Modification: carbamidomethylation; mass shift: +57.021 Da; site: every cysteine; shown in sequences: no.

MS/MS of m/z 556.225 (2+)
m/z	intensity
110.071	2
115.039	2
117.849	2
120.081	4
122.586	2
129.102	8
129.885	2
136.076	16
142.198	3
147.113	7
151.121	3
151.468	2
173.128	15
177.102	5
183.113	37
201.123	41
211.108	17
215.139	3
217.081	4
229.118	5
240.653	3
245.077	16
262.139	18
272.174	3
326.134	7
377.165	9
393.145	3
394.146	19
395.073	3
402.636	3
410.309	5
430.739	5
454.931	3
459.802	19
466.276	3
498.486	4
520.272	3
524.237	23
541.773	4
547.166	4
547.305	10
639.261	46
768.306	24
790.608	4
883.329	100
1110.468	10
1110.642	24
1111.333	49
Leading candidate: EVDEDFDS(fo)K (prob. 90%)
Modified residues: formylation on S8
Bonds covered: 7 of 8
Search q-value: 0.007
Protein match: EF-hand domain-containing protein D2 (EFHD2, Q96C19)
Location: 139-147
Protein's organism: Homo sapiens
Precursor neutral mass: 1110.435 Da
Assignments: {"y7": 883.329, "y5": 639.261, "a2": 201.123, "y6": 768.306, "y4": 524.237, "y2": 262.139, "b2-H2O": 211.108, "int DE": 245.077, "y3": 377.165, "y1-H2O": 129.102, "y1": 147.113, "b3-H2O": 326.134, "b2": 229.118, "int DE-CO": 217.081, "imm(F)": 120.081}

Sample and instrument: Sample: Homo sapiens. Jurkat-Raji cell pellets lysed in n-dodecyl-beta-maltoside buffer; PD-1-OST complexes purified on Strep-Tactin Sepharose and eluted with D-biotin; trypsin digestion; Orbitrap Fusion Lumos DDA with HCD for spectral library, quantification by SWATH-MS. Conditions of this sample: strain: Jurkat T cells with Raji B cells; material: cell lysate; extract: Strep-Tactin affinity purification of PD-1 complexes. Proteolysis: trypsin. What were the spectra measured on? Orbitrap Fusion Lumos. Note that fragments of known charge are reported as if singly charged.